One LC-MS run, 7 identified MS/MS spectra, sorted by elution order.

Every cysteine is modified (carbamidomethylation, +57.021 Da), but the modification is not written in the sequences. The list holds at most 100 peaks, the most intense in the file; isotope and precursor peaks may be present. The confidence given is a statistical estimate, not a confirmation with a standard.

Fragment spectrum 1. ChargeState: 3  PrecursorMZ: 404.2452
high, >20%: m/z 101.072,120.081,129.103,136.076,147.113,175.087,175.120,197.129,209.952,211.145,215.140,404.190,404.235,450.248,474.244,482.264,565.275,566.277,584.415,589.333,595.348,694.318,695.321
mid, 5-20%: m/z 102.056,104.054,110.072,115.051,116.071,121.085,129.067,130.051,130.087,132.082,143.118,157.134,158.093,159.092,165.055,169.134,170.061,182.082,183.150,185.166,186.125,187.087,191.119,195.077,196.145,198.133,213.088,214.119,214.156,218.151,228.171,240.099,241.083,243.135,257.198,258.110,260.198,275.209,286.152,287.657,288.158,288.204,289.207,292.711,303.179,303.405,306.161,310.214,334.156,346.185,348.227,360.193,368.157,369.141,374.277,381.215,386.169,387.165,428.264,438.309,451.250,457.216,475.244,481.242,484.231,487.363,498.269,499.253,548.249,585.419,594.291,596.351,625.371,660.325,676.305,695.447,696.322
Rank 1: QEQIQPLVKK
Confidence: 0.99
PTMs: none
Error: +4.7 ppm
Bond coverage: 8 of 9
Assignments: 147.113: y1 +K, 275.209: y2 +K, 374.277: y3 +V, 487.363: y4 +L, 584.415: y5 +P, 292.711: y5²⁺, 258.110: b2 +QE, 386.169: b3 +Q, 499.253: b4 +I, 129.103: y1-H2O, 130.087: y1-NH3, 257.198: y2-H2O, 695.447: y6-NH3, 348.227: y6-NH3²⁺, 240.099: b2-H2O, 241.083: b2-NH3, 368.157: b3-H2O, 369.141: b3-NH3, 481.242: b4-H2O, 101.072: a1, 102.056: imm. E, 585.419: y5+i

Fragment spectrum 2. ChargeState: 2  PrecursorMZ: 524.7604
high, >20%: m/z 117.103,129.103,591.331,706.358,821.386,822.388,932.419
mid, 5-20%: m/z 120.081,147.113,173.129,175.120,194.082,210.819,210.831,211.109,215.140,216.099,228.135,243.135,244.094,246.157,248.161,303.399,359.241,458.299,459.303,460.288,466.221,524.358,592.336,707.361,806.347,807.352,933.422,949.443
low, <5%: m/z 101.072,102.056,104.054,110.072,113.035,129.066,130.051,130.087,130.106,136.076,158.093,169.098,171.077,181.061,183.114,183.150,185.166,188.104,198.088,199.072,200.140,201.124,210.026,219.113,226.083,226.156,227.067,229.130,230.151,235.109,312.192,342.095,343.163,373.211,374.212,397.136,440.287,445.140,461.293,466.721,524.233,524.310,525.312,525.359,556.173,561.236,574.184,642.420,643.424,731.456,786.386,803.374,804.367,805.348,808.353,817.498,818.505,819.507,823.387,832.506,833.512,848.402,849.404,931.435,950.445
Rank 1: VQDDMTIAR
Confidence: 0.99
PTMs: none
Error: +4.1 ppm
Bond coverage: 8 of 8
Assignments: 175.120: y1 +R, 246.157: y2 +A, 359.241: y3 +I, 460.288: y4 +T, 591.331: y5 +M, 706.358: y6 +D, 821.386: y7 +D, 949.443: y8 +Q, 228.135: b2 +VQ, 343.163: b3 +D, 158.093: y1-NH3, 229.130: y2-NH3, 931.435: y8-H2O, 932.419: y8-NH3, 466.221: y8-H2O²⁺, 211.109: b2-NH3, 200.140: a2, 215.140: internal TI, 216.099: internal QD-CO, 244.094: internal QD, 101.072: imm. Q, 104.054: imm. M, 461.293: y4+i, 466.721: y8-H2O²⁺+i, 592.336: y5+i, 707.361: y6+i, 822.388: y7+i, 823.387: y7+2i, 933.422: y8-NH3+i, 950.445: y8+i

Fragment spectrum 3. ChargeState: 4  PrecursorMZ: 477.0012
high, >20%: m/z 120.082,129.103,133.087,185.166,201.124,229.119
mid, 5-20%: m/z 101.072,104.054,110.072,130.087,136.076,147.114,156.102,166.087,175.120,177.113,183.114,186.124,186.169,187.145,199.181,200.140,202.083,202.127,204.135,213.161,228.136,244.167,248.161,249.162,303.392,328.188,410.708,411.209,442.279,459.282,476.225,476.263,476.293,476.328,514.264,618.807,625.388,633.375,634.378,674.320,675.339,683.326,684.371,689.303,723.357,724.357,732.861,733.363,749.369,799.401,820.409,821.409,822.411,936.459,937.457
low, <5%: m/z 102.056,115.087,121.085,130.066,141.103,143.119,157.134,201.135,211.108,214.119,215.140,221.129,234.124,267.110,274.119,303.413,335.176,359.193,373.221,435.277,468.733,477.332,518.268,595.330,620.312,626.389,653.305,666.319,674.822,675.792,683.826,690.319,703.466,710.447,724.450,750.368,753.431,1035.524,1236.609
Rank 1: VIDIVESNVHDGIHETK
Confidence: 0.99
PTMs: none
Error: +6.2 ppm
Bond coverage: 12 of 16
Assignments: 147.114: y1 +K, 248.161: y2 +T, 514.264: y4 +HE, 684.371: y6 +GI, 799.401: y7 +D, 936.459: y8 +H, 468.733: y8²⁺, 1035.524: y9 +V, 518.268: y9²⁺, 1236.609: y11 +SN, 618.807: y11²⁺, 683.326: y12²⁺ +E, 732.861: y13²⁺ +V, 213.161: b2 +VI, 328.188: b3 +D, 129.103: y1-H2O, 130.087: y1-NH3, 359.193: y3-H2O, 674.320: y12-H2O²⁺, 820.409: b15-H2O²⁺, 185.166: a2, 102.056: imm. E, 110.072: imm. H, 186.169: a2+i, 674.822: y12-H2O²⁺+i, 683.826: y12²⁺+i, 733.363: y13²⁺+i, 937.457: y8+i

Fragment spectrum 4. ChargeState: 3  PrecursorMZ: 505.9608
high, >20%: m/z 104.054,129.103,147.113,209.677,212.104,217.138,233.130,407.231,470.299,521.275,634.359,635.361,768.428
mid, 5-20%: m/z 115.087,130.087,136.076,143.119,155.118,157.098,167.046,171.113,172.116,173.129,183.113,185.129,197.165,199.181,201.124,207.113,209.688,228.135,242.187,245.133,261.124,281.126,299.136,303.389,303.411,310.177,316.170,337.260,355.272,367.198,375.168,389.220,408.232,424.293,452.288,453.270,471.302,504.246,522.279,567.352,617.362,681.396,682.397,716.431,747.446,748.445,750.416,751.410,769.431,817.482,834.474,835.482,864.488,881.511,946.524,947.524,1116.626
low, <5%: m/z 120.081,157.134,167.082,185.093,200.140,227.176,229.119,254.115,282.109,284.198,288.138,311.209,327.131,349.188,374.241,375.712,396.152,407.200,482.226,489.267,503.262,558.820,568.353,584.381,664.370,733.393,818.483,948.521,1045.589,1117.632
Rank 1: KLLDPNSILNPYK at M+1
Confidence: 0.99
PTMs: none
Bond coverage: 11 of 12
Assignments: 147.113: y1 +K, 310.177: y2 +Y, 407.231: y3 +P, 521.275: y4 +N, 634.359: y5 +L, 747.446: y6 +I, 834.474: y7 +S, 242.187: b2 +KL, 355.272: b3 +L, 470.299: b4 +D, 567.352: b5 +P, 681.396: b6 +N, 768.428: b7 +S, 881.511: b8 +I, 129.103: y1-H2O, 130.087: y1-NH3, 389.220: y3-H2O, 503.262: y4-H2O, 504.246: y4-NH3, 337.260: b3-H2O, 452.288: b4-H2O, 453.270: b4-NH3, 664.370: b6-NH3, 750.416: b7-H2O, 375.712: b7-H2O²⁺, 864.488: b8-NH3, 173.129: internal SI-CO, 183.113: internal SI-H2O, 199.181: internal LL-CO, 200.140: internal LN-CO, 201.124: internal SI, 212.104: internal PN, 227.176: internal LL, 228.135: internal LN, 229.119: internal LD, 233.130: internal PY-CO, 261.124: internal PY, 281.126: internal PNS-H2O, 299.136: internal PNS, 327.131: internal DPN, 375.168: internal NPY, 136.076: imm. Y, 408.232: y3+i, 471.302: b4+i, 522.279: y4+i, 568.353: b5+i, 635.361: y5+i, 682.397: b6+i, 748.445: y6+i, 769.431: b7+i, 835.482: y7+i

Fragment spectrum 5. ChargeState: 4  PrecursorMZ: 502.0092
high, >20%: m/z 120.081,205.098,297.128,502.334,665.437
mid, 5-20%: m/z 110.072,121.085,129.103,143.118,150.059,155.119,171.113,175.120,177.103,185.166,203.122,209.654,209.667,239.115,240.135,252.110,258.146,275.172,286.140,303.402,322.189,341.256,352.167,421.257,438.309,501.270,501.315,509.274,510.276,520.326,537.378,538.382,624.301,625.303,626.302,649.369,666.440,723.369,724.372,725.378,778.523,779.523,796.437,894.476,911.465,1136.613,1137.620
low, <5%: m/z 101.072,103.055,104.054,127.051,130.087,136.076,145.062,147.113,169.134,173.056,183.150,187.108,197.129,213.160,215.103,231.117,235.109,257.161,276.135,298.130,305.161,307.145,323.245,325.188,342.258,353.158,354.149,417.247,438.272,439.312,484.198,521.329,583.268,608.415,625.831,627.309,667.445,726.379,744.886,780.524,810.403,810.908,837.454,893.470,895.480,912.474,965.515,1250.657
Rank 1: DGLVMTHNPKDFEVVFR at M+1
Confidence: 0.99
PTMs: none
Bond coverage: 13 of 16
Source protein: Probable cytochrome P450 12a5, mitochondrial (Cyp12a5, Q9VE01)
Assignments: 175.120: y1 +R, 322.189: y2 +F, 421.257: y3 +V, 520.326: y4 +V, 649.369: y5 +E, 325.188: y5²⁺, 796.437: y6 +F, 911.465: y7 +D, 1136.613: y9 +PK, 1250.657: y10 +N, 625.831: y10²⁺, 744.886: y12²⁺ +TH, 810.403: y13²⁺ +M, 173.056: b2 +DG, 286.140: b3 +L, 305.161: y2-NH3, 145.062: a2, 258.146: a3, 353.158: internal THN, 484.198: internal MTHN, 104.054: imm. M, 110.072: imm. H, 120.081: imm. F, 121.085: imm. F+i, 521.329: y4+i, 810.908: y13²⁺+i, 912.474: y7+i, 1137.620: y9+i

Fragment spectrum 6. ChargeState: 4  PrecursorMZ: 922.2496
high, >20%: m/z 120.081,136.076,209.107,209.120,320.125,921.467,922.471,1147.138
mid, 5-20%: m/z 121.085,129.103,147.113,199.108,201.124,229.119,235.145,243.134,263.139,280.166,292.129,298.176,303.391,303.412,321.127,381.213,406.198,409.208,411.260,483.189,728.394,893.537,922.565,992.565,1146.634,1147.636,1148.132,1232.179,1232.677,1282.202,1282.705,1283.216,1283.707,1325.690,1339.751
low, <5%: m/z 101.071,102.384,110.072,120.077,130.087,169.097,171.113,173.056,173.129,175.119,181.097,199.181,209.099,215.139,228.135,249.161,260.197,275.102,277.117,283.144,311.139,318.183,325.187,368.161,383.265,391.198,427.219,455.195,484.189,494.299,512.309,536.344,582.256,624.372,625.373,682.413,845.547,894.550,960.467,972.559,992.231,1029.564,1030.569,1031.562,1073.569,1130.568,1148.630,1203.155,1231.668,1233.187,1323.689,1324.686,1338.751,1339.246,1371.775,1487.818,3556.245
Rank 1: DGFYVEPTVITGLPHDASVVHRETFAPIVYILK at M+2
Confidence: 0.99
PTMs: none
Bond coverage: 14 of 32
Source protein: aldehyde dehydrogenase (NAD(+)) (Aldh7A1, Q8SXQ1)
Assignments: 147.113: y1 +K, 260.197: y2 +L, 536.344: y4 +YI, 845.547: y7 +PIV, 1029.564: y18²⁺, 1146.634: y20²⁺ +PH, 1203.155: y21²⁺ +L, 1231.668: y22²⁺ +G, 1282.202: y23²⁺ +T, 1338.751: y24²⁺ +I, 173.056: b2 +DG, 320.125: b3 +F, 483.189: b4 +Y, 582.256: b5 +V, 129.103: y1-H2O, 130.087: y1-NH3, 292.129: a3, 455.195: a4, 280.166: internal PTV-H2O, 298.176: internal PTV, 368.161: internal GFY, 411.260: internal PTVI, 427.219: internal VEPT, 512.309: internal PTVIT, 110.072: imm. H, 120.081: imm. F, 136.076: imm. Y, 121.085: imm. F+i, 321.127: b3+i, 484.189: b4+i, 1147.138: y20²⁺+i, 1147.636: y20²⁺+2i, 1148.132: y20²⁺+3i, 1232.179: y22²⁺+i, 1232.677: y22²⁺+2i, 1233.187: y22²⁺+3i, 1282.705: y23²⁺+i, 1283.216: y23²⁺+2i, 1283.707: y23²⁺+3i, 1339.246: y24²⁺+i, 1339.751: y24²⁺+2i

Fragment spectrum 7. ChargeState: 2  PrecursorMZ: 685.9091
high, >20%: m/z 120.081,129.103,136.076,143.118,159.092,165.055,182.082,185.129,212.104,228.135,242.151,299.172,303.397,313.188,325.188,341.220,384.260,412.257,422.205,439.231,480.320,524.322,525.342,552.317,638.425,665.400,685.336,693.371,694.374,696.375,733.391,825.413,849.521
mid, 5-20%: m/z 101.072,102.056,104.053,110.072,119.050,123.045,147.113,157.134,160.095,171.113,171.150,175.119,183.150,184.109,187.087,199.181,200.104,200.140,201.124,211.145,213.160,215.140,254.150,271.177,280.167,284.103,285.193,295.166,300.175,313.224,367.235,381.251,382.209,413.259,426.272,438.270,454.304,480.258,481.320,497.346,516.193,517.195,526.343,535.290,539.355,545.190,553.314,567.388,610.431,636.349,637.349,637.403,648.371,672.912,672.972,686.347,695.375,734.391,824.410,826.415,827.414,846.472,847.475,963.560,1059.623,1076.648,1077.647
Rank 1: IAGAVILPNLGGIY
Confidence: 0.99
PTMs: none
Error: +4.9 ppm
Bond coverage: 9 of 13
Source protein: GH02075p (Tspo, Q9VPR1)
Assignments: 182.082: y1 +Y, 295.166: y2 +I, 733.391: y7, 846.472: y8 +L, 185.129: b2 +IA, 242.151: b3 +G, 313.188: b4 +A, 412.257: b5 +V, 525.342: b6 +I, 638.425: b7 +L, 849.521: b9 +PN, 1076.648: b12 +LGG, 1059.623: b12-NH3, 157.134: a2, 285.193: a4, 384.260: a5, 497.346: a6, 610.431: a7, 200.104: internal AGA, 228.135: internal GAV, 299.172: internal AGAV, 325.188: internal LPN, 341.220: internal GAVI, 382.209: internal PNLG, 438.270: internal ILPN, 439.231: internal PNLGG, 552.317: internal PNLGGI, 136.076: imm. Y, 300.175: internal AGAV+i, 413.259: b5+i, 526.343: b6+i, 734.391: y7+i, 847.475: y8+i, 1077.647: b12+i

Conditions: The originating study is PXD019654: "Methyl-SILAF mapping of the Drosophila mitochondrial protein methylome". Organism of origin: Drosophila melanogaster. Digestion: trypsin. Acquired with HCD fragmentation.